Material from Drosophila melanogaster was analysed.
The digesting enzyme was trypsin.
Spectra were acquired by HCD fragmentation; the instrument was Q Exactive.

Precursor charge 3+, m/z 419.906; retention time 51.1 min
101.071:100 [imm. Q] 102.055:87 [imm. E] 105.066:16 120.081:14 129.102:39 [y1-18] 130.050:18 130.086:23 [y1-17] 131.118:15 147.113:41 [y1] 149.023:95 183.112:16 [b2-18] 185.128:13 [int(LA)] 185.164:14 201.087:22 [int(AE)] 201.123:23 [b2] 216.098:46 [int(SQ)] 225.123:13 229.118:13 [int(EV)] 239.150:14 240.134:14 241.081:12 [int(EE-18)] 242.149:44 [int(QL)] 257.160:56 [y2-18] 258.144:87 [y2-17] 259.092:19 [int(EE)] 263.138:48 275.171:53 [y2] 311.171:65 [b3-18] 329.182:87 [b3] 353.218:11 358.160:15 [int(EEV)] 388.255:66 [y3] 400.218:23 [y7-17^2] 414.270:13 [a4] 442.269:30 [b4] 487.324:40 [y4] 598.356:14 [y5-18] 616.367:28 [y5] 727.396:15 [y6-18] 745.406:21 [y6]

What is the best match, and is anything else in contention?
ISQLAEEVIQK (99%)

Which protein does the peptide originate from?
IP09724p (Dmel\CG15877, Q9W019), residues 233 to 243.

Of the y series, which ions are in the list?
y1, y2, y3, y4, y5 and y6.

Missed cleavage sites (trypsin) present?
No missed sites.